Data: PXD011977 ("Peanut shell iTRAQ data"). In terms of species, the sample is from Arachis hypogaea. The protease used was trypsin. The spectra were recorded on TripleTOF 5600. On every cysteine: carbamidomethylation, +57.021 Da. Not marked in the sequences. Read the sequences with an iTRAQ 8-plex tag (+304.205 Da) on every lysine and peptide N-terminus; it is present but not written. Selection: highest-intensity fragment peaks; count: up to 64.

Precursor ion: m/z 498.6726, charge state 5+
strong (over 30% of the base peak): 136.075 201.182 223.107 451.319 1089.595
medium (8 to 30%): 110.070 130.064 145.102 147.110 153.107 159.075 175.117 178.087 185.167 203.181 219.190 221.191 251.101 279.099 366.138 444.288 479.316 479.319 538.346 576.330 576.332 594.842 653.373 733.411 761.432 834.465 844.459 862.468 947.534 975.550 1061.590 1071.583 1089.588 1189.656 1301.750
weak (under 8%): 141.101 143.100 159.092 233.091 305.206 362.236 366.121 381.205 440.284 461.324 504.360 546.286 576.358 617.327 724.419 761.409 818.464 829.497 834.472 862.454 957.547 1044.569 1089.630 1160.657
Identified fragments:
451.319: y1
538.346: y2
653.373: y3
724.419: y4
576.332: b2
761.432: b4
862.468: b5
975.550: b6
1089.595: b7
594.842: b8(2+)
1301.750: b9
844.459: b5-H2O
957.547: b6-H2O
1071.583: b7-H2O
834.472: a5
223.107: SY-CO internal
233.091: SY-H2O internal
251.101: SY internal
279.099: YD internal
440.284: LNVL internal
136.075: imm. Y
Rank 1: RN[Deamidated]GQTLNVLVSYDAN[Deamidated]SK (confidence 85%)
PTMs: deamidation on N2 and deamidation on N15 | Formula: C93[13C]14H177N29[15N]2O36 | Monoisotopic mass: 2488.3383 Da | Precursor mass error: -4.7 ppm | Share of listed intensity explained: 53% | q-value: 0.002 | Order not fixed by the main ion series: R1-N2, G3-Q4, V10-D13